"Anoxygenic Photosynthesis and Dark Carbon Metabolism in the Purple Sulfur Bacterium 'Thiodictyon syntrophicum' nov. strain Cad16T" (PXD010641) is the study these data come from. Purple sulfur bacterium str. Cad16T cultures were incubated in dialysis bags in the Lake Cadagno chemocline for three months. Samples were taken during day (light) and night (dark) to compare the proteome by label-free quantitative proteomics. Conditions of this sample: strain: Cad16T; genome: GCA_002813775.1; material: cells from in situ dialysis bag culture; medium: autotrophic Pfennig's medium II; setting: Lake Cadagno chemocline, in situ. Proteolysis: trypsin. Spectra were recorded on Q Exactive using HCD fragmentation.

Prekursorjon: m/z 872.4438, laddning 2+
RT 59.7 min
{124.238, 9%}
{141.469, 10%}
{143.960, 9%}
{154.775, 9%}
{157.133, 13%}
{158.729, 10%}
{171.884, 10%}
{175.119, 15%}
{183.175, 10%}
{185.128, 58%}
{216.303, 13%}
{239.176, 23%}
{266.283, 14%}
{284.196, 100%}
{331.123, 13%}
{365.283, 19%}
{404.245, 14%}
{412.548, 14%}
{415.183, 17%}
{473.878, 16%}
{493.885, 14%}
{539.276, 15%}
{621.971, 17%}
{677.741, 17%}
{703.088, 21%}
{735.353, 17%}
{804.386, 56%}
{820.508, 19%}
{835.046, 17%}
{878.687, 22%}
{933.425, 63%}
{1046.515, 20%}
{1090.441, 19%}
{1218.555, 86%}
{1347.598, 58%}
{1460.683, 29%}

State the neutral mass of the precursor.
With 1.00728 as the proton mass, (m/z − 1.00728) × 2 = 1742.873 Da.

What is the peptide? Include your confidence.
IAVIEGDLETENDAVR [secure]

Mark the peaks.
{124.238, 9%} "none"
{141.469, 10%} "none"
{143.960, 9%} "none"
{154.775, 9%} "none"
{157.133, 13%} "a2"
{158.729, 10%} "none"
{171.884, 10%} "none"
{175.119, 15%} "y1"
{183.175, 10%} "none"
{185.128, 58%} "b2"
{216.303, 13%} "none"
{239.176, 23%} "none"
{266.283, 14%} "none"
{284.196, 100%} "b3"
{331.123, 13%} "none"
{365.283, 19%} "none"
{404.245, 14%} "none"
{412.548, 14%} "none"
{415.183, 17%} "int IEGD"
{473.878, 16%} "none"
{493.885, 14%} "none"
{539.276, 15%} "none"
{621.971, 17%} "none"
{677.741, 17%} "none"
{703.088, 21%} "none"
{735.353, 17%} "none"
{804.386, 56%} "y7"
{820.508, 19%} "none"
{835.046, 17%} "none"
{878.687, 22%} "none"
{933.425, 63%} "y8"
{1046.515, 20%} "y9"
{1090.441, 19%} "none"
{1218.555, 86%} "y11"
{1347.598, 58%} "y12"
{1460.683, 29%} "y13"